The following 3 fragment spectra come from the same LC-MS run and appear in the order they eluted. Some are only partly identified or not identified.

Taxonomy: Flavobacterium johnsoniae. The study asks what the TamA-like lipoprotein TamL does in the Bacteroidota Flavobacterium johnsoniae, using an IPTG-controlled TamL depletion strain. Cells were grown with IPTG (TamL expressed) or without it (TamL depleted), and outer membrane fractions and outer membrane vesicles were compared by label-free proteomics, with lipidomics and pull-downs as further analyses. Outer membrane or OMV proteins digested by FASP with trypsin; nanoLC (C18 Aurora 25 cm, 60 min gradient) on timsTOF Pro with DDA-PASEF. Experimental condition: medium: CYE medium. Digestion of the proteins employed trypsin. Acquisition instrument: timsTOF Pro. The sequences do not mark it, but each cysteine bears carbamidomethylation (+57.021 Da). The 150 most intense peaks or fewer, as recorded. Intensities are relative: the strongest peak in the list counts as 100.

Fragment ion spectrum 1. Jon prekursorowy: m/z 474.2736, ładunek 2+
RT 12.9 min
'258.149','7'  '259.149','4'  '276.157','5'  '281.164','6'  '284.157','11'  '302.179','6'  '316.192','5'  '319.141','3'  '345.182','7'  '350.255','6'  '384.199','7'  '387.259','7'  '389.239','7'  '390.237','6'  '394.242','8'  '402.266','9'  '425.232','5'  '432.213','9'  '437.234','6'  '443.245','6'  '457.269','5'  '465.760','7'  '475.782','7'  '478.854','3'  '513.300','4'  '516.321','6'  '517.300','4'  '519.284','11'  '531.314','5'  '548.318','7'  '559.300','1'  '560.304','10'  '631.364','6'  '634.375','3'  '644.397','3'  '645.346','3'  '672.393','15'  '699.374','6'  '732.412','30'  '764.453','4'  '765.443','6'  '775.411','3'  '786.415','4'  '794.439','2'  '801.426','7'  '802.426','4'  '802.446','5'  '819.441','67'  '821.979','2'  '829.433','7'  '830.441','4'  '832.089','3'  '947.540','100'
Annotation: 276.157 y2 | 389.239 y3 | 631.364 y5 | 316.192 y5++ | 732.412 y6 | 819.441 y7 | 559.300 b5 | 672.393 b6 | 801.426 b7 | 258.149 y2-H2O | 531.314 a5 | 644.397 a6 | 465.760 prec-NH3++ | 947.540 prec | 802.426 b7 13C
Potential peptides:
#1 KSTLEIEK (highly likely, 90%)
Elemental formula: C41H74N10O15 | Bonds covered: 6 of 7 | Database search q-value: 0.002

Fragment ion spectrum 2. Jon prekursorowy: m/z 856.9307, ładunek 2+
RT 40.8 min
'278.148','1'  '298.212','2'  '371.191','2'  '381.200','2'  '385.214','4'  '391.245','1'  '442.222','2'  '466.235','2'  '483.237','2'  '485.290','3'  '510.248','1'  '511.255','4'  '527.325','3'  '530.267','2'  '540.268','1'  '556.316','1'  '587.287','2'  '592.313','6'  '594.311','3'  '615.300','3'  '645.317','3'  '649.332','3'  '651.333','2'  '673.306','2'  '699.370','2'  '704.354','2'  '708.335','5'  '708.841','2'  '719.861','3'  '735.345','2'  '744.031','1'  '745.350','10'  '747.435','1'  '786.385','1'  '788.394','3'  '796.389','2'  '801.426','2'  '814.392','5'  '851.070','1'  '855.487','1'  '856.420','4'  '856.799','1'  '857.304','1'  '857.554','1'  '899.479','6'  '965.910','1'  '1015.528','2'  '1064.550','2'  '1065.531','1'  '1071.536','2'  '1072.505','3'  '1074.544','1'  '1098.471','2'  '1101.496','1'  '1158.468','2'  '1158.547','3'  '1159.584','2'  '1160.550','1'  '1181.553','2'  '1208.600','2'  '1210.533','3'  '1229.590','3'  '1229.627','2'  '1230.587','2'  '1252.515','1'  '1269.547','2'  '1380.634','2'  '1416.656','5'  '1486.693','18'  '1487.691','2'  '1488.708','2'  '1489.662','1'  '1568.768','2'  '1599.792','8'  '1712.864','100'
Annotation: -
Potential peptides: no reliable match

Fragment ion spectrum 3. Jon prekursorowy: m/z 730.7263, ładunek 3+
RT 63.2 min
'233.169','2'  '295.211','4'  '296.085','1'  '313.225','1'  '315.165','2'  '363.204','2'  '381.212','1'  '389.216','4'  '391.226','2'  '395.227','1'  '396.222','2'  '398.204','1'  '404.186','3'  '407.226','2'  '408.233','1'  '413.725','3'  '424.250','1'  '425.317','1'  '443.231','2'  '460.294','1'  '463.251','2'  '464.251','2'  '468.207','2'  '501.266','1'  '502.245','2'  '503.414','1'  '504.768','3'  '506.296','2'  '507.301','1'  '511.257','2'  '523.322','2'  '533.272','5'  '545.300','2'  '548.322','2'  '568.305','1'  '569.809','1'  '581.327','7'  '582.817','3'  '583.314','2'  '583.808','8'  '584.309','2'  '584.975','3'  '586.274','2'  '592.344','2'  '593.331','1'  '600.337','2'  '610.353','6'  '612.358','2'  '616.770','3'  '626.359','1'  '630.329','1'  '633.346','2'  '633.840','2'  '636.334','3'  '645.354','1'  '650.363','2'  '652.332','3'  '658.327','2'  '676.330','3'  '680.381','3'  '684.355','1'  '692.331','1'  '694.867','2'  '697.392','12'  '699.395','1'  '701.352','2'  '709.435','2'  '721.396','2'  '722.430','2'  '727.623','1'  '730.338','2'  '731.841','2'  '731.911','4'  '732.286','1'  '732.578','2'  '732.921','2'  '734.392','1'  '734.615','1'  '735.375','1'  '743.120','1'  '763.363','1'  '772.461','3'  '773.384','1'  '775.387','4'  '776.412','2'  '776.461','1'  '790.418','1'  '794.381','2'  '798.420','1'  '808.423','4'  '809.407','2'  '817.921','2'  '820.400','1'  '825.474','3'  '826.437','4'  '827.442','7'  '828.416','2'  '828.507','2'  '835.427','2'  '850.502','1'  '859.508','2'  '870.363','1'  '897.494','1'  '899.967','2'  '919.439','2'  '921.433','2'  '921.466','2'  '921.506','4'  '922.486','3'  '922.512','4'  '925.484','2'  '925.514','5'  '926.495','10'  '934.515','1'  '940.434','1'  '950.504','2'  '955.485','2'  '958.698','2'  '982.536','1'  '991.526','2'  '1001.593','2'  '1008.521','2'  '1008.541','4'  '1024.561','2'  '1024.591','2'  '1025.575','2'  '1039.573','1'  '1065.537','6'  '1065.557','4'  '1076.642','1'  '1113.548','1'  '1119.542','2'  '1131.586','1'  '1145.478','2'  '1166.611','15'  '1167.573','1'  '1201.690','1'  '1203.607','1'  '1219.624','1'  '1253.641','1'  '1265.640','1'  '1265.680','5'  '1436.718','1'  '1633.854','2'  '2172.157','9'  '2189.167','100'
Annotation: -
Potential peptides: not identified